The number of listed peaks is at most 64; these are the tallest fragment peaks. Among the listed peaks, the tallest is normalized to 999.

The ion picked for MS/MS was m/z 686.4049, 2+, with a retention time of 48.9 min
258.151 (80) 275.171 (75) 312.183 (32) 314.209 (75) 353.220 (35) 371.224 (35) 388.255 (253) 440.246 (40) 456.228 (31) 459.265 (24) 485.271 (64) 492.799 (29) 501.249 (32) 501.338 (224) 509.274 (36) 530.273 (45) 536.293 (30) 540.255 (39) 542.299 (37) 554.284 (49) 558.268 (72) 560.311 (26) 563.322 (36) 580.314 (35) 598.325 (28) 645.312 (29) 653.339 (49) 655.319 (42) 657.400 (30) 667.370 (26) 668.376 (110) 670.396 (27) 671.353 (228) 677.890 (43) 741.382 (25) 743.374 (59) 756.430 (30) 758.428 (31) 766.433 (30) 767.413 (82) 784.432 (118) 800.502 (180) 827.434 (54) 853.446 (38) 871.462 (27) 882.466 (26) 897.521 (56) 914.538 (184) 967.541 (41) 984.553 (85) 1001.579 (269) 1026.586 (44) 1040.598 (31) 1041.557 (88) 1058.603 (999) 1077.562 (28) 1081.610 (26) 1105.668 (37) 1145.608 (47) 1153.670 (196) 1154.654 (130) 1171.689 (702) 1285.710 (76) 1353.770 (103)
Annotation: 275.171 -> y2; 388.255 -> y3; 501.338 -> y4; 800.502 -> y6; 914.538 -> y7; 1001.579 -> y8; 1058.603 -> y9; 1171.689 -> y10; 314.209 -> b3; 371.224 -> b4; 871.462 -> b8; 984.553 -> b9; 670.396 -> y5-NH3; 897.521 -> y7-NH3; 1040.598 -> y9-H2O; 1041.557 -> y9-NH3; 1153.670 -> y10-H2O; 1154.654 -> y10-NH3; 353.220 -> b4-H2O; 440.246 -> b5-H2O; 554.284 -> b6-H2O; 667.370 -> b7-H2O; 853.446 -> b8-H2O; 967.541 -> b9-NH3; 677.890 -> parent-NH3^2; 501.249 -> internal-SNLW
ID: SLIGSNLWIIQK (secure, 99%)
Molecular formula: C64H106N16O17; Calculated mass: 1370.7922 Da; Error: +2.2 ppm; Matched intensity: 67%; Backbone bonds with an ion: 8 of 11; Source protein: TonB-linked outer membrane protein, SusC/RagA family (SAMN05444388_103393, A0A1M5LAZ5); Protein positions: 1037-1048; Protein's organism: Flavobacterium johnsoniae; Observed mass: 1370.795 Da; Specificity: one end was not made by the enzyme; Order taken from the database: S1-L2, L7-W8, Q11-K12

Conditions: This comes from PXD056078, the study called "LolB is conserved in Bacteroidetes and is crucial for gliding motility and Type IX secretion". The sample was taken from Flavobacterium johnsoniae. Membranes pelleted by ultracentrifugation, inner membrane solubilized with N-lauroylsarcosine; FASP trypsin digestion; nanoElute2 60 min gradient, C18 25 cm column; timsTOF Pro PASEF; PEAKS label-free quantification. Protein cleavage by trypsin. The data come from timsTOF Pro.